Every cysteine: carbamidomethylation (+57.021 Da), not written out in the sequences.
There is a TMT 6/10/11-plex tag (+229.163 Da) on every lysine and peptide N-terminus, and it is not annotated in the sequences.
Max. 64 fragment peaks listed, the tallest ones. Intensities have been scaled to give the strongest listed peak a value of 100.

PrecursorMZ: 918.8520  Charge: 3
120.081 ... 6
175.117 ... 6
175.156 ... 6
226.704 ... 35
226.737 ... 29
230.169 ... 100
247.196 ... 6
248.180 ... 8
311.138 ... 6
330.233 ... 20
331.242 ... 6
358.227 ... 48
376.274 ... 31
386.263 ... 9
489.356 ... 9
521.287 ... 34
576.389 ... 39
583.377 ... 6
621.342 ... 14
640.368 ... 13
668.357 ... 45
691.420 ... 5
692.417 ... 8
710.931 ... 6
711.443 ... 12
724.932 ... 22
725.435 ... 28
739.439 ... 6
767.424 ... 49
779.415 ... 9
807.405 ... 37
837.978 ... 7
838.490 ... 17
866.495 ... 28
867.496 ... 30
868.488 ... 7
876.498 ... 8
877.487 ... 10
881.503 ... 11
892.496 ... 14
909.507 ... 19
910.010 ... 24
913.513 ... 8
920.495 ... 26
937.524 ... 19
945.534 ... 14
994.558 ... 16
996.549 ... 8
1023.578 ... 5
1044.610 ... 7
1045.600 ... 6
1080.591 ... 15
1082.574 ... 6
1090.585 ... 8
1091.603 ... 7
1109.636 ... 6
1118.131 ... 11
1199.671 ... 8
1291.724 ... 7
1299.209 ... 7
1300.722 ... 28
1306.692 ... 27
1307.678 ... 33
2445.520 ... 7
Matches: {"QYFVVAGPKPEGFGQDSLK": "almost certain, 99%"}
Elemental formula: C120[13C]12H203N26[15N]3O34; Theoretical neutral mass: 2753.5361 Da; Precursor error: -0.7 ppm; Intensity explained: 68%; Cleavages seen: 16 of 18; Order not fixed by the main ion series: P10-E11, G14-Q15
Fragment ions:
120.081 ... 6 imm F
175.117 ... 6 ?
175.156 ... 6 ?
226.704 ... 35 ?
226.737 ... 29 ?
230.169 ... 100 whole tag
247.196 ... 6 ?
248.180 ... 8 ?
311.138 ... 6 YF internal
330.233 ... 20 a1
331.242 ... 6 a1 iso1
358.227 ... 48 b1
376.274 ... 31 y1
386.263 ... 9 ?
489.356 ... 9 y2
521.287 ... 34 b2
576.389 ... 39 y3
583.377 ... 6 AGPK internal
621.342 ... 14 ?
640.368 ... 13 a3
668.357 ... 45 b3
691.420 ... 5 y4
692.417 ... 8 ?
710.931 ... 6 ?
711.443 ... 12 ?
724.932 ... 22 b9^2+
725.435 ... 28 b9^2+ iso1
739.439 ... 6 a4
767.424 ... 49 b4
779.415 ... 9 ?
807.405 ... 37 ?
837.978 ... 7 b11^2+
838.490 ... 17 a5
866.495 ... 28 b5
867.496 ... 30 b5 iso1
868.488 ... 7 b5 iso2
876.498 ... 8 y6
877.487 ... 10 ?
881.503 ... 11 ?
892.496 ... 14 ?
909.507 ... 19 y13^2+
910.010 ... 24 y13^2+ iso1
913.513 ... 8 ?
920.495 ... 26 b6-NH3
937.524 ... 19 b6
945.534 ... 14 ?
994.558 ... 16 b7
996.549 ... 8 ?
1023.578 ... 5 y7
1044.610 ... 7 ?
1045.600 ... 6 ?
1080.591 ... 15 y8
1082.574 ... 6 ?
1090.585 ... 8 ?
1091.603 ... 7 b8
1109.636 ... 6 ?
1118.131 ... 11 ?
1199.671 ... 8 ?
1291.724 ... 7 ?
1299.209 ... 7 ?
1300.722 ... 28 ?
1306.692 ... 27 y10
1307.678 ... 33 y10 iso1
2445.520 ... 7 ?

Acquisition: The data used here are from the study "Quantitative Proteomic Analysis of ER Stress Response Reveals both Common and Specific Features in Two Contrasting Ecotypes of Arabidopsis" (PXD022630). Sample origin: Arabidopsis thaliana. The sample: material: whole seedlings. Proteins were digested with trypsin. Instrument: Q Exactive (fragmentation by HCD).